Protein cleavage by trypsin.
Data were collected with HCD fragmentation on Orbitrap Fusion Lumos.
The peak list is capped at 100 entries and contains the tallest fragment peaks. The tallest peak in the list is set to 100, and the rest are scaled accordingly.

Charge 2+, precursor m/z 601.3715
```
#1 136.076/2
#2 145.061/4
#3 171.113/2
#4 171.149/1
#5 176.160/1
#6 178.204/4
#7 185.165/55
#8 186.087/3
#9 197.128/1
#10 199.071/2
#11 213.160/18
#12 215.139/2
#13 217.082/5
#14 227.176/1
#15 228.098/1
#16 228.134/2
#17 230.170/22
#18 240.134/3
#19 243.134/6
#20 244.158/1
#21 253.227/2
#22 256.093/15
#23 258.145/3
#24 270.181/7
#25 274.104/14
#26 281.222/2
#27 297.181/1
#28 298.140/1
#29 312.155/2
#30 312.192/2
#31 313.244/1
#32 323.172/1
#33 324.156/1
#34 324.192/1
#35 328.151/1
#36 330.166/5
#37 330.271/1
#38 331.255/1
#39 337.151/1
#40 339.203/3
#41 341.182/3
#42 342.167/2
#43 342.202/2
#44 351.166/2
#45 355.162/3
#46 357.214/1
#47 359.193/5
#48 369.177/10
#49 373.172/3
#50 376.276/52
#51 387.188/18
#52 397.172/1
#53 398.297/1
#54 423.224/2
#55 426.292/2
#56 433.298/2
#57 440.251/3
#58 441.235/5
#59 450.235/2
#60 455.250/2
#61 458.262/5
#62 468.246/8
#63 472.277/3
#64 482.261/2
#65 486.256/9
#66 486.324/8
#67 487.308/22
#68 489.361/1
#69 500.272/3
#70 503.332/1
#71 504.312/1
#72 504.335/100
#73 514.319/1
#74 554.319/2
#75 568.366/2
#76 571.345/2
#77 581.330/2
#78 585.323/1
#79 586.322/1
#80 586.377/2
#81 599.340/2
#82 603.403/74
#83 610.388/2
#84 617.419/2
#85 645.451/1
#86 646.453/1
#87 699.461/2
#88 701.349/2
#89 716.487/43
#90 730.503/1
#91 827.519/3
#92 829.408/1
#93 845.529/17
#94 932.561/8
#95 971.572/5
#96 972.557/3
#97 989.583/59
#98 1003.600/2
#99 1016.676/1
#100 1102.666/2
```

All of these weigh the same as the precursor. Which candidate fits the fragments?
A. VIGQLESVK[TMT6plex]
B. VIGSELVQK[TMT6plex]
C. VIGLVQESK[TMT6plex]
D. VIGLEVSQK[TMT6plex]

B. How many b and y ions match? 6 for A, 13 for B, 7 for C and 7 for D.

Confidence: 99%
Ion assignments: 145.061: int. GS, 171.113: int. IG, 185.165: a2, 199.071: int. SE-H2O, 213.160: b2, 215.139: int. EL-CO, 217.082: int. SE, 228.134: int. VQ, 230.170: cleaved tag, 240.134: int. IGS-H2O, 243.134: int. EL, 256.093: int. GSE-H2O, 258.145: int. IGS, 270.181: b3, 274.104: int. GSE, 312.155: int. SEL-H2O, 324.192: int. ELV-H2O, 330.166: int. SEL, 339.203: b4-H2O, 342.202: int. ELV, 357.214: b4, 376.276: y1, 387.188: int. IGSE, 458.262: a5, 468.246: b5-H2O, 486.256: b5, 486.324: y2-H2O, 487.308: y2-NH3, 504.335: y2, 571.345: a6, 581.330: b6-H2O, 586.377: y3-NH3, 599.340: b6, 603.403: y3, 699.461: y4-NH3, 716.487: y4, 827.519: y5-H2O, 845.529: y5, 932.561: y6, 971.572: y7-H2O, 972.557: y7-NH3, 989.583: y7, 1102.666: y8